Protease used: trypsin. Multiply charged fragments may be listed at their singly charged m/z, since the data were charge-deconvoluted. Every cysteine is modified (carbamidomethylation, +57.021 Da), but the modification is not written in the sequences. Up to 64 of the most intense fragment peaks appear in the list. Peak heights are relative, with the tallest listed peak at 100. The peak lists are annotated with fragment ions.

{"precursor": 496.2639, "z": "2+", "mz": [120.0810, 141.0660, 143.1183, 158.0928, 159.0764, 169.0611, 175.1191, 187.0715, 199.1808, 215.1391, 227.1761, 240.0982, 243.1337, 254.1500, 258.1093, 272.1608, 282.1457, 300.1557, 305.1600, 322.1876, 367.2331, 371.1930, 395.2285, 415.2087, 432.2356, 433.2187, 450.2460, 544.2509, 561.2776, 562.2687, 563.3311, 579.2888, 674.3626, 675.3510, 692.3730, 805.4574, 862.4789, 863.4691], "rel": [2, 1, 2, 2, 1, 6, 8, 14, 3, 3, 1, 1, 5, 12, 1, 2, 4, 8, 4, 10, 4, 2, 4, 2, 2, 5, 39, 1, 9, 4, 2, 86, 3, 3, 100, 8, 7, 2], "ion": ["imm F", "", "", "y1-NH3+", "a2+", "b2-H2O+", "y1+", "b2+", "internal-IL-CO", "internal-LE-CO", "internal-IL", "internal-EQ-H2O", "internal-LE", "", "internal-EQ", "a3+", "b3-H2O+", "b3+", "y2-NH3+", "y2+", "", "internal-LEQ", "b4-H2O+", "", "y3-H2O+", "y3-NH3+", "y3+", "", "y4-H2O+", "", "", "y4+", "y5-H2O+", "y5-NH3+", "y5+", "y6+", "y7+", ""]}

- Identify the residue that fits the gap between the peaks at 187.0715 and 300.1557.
  gap=113.0842; residue=leucine or isoleucine (L/I); residue mass=113.0841

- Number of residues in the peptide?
  The peptide has 8 residues.

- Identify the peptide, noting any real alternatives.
  #1 EGILEQFR 99%

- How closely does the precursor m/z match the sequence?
  From the calculated m/z, 496.2640, an error of -0.2 ppm follows.

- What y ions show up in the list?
  y1, y2, y3, y4, y5, y6 and y7.

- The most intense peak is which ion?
  That peak, m/z 692.3730, is y5+: the last 5 residues (LEQFR), charge 1+.